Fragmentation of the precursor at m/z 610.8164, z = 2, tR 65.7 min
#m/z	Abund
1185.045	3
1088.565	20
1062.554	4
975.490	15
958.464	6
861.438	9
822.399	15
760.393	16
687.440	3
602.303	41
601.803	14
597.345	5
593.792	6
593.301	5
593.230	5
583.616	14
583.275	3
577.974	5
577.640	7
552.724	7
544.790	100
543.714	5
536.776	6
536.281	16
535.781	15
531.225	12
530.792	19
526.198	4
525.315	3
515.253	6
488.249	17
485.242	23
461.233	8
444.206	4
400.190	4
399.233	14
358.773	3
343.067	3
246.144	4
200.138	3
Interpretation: IERPTYTNLN
Confidence in the match: 99%
Mods: none
Elemental formula: C53H85N15O18
Monoisotopic mass: 1219.6197 Da
Backbone bonds with an ion: 6 of 9
Precursor neutral mass: 1219.618 Da
Ion assignments:
mz,ion
246.144,y(2)
399.233,b(3)
444.206,y(4)-NH3
461.233,y(4)
488.249,b(8)²⁺
535.781,b(9)-H2O²⁺
536.281,b(9)-NH3²⁺
544.790,b(9)²⁺
597.345,b(5)
601.803,p-H2O²⁺
602.303,p-NH3²⁺
760.393,b(6)
822.399,y(7)
861.438,b(7)
958.464,b(8)-NH3
975.490,b(8)
1088.565,b(9)

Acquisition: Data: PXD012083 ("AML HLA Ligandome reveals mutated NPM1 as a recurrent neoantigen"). The analysed material came from Homo sapiens. Recorded for this sample: material: peripheral blood mononuclear cells; clinical group: acute myeloid leukemia; extract: HLA-bound peptides (immunoprecipitation). The peptides were not produced by a protease digestion step. Fragmentation was done with CID.